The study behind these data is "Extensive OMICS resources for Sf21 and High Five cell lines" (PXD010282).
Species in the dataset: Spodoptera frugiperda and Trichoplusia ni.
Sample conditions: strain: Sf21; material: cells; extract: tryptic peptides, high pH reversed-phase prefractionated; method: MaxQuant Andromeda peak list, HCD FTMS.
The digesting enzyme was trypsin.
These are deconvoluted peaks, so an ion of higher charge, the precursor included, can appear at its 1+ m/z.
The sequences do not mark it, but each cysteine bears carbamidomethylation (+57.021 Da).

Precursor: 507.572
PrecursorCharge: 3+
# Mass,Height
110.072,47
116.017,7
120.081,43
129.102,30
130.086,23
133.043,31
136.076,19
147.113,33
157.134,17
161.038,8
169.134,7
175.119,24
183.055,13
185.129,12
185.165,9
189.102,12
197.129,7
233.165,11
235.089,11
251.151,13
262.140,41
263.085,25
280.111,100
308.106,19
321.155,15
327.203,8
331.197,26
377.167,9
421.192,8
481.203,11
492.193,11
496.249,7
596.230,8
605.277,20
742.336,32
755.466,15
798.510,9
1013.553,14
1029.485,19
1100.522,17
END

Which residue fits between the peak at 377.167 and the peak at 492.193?
That is a gap of 115.026, so it matches aspartate (D) (residue mass 115.027).

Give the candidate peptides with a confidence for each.
CFLASSLHLDDDK, 0.99

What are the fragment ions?
110.072 -> immonium H; 120.081 -> immonium F; 129.102 -> y1-H2O; 130.086 -> y1-NH3; 133.043 -> a1; 147.113 -> y1; 157.134 -> internal LA-CO; 185.129 -> internal LA; 251.151 -> internal LH; 262.140 -> y2; 280.111 -> a2; 308.106 -> b2; 377.167 -> y3; 421.192 -> b3; 481.203 -> internal HLDD; 492.193 -> y4; 605.277 -> y5; 742.336 -> y6; 1029.485 -> y9; 1100.522 -> y10